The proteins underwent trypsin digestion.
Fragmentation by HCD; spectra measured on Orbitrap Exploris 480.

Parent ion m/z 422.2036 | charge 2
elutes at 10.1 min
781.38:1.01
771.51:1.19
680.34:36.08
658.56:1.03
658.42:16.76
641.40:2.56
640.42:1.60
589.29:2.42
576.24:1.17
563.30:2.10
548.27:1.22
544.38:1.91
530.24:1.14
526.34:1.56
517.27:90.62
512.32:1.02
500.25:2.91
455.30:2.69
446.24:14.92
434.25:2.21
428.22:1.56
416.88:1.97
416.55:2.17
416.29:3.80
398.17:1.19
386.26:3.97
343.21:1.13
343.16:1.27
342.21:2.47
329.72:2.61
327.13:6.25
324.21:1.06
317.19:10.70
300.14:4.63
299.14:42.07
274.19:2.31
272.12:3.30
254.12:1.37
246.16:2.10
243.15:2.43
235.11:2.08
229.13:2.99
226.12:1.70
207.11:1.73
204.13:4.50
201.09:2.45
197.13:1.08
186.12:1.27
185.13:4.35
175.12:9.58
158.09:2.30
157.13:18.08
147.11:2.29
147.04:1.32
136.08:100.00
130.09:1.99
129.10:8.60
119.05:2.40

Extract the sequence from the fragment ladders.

The precursor is at m/z 422.2036, its charge is 2+, and its neutral mass is 842.393 Da.

The y-ion series, read from the C-terminus, with a start of 19.018 (water plus a proton):
y1 175.12: +156.10 = R
y2 246.16: +71.04 = A
y3 317.19: +71.03 = A
y4 446.24: +129.05 = E
y5 517.27: +71.03 = A
y6 680.34: +163.07 = Y
Last y -> MH+ (whole peptide): 163.06 = Y

Here is the b series, read from the N-terminus and starting from a proton (1.007):
b2 327.13: +326.12 = possibly Y + Y
b3 398.17: +71.04 = A

The peptide comes out as YYAEAAR, calculated mass 842.392 Da.

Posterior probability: 99%
Interpreted peaks: imm Y at 136.08, y1-NH3 at 158.09, y1 at 175.12, int AE at 201.09, int YA-CO at 207.11, y2-NH3 at 229.13, int YA at 235.11, y2 at 246.16, int AEA at 272.12, a2 at 299.14, y3 at 317.19, b2 at 327.13, int AEAA at 343.16, b3 at 398.17, y4-H2O at 428.22, y4 at 446.24, y5-NH3 at 500.25, y5 at 517.27, y6 at 680.34
Further peaks fit a co-eluting peptide: AINKVLGK, 2+, precursor 421.78. Ions: y1 at 147.11, b2 at 185.13, y2 at 204.13, y4 at 416.29, b5 at 526.34, y5 at 544.38, y6 at 658.42, y7 at 771.51